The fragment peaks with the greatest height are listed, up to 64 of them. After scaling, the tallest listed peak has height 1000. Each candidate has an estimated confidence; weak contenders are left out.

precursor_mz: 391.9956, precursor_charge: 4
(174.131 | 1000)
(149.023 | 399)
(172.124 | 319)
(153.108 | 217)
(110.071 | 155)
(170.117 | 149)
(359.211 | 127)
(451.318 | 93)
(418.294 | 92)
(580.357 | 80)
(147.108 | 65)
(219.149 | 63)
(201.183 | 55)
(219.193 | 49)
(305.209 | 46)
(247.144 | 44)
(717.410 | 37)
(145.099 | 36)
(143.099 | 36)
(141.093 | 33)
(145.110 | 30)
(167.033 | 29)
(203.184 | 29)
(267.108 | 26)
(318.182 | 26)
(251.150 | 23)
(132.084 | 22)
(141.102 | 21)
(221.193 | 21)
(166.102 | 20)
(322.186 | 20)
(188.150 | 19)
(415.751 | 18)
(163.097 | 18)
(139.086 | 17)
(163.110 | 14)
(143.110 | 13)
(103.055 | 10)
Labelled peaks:
451.318  y(1) +K[iTRAQ8plex]
580.357  y(2) +E
717.410  y(3) +H
359.211  y(3)++
415.751  y(4)++ +L
418.294  b(1) +[iTRAQ8plex]-L
110.071  immonium H
305.209  whole tag
Peptide candidates:
- [iTRAQ8plex]-LFVALHEK[iTRAQ8plex] (prob. 99%)
PTMs: an iTRAQ 8-plex tag on the N-terminus and an iTRAQ 8-plex tag on K8
Explained intensity: 19%
Bond coverage: 5 of 7
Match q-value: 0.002
Observed mass: 1563.953 Da
Order taken from the database: F2-A4

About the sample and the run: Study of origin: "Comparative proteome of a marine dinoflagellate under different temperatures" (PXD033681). Sampled organism(s): Prorocentrum donghaiense. Sample conditions: material: cells; medium: K medium in filtered seawater (30 psu); itraq mix: 19, 22, 25 and 28 °C, two biological replicates each. Cleaved with trypsin. Fragment spectra were generated by HCD and measured on Q Exactive.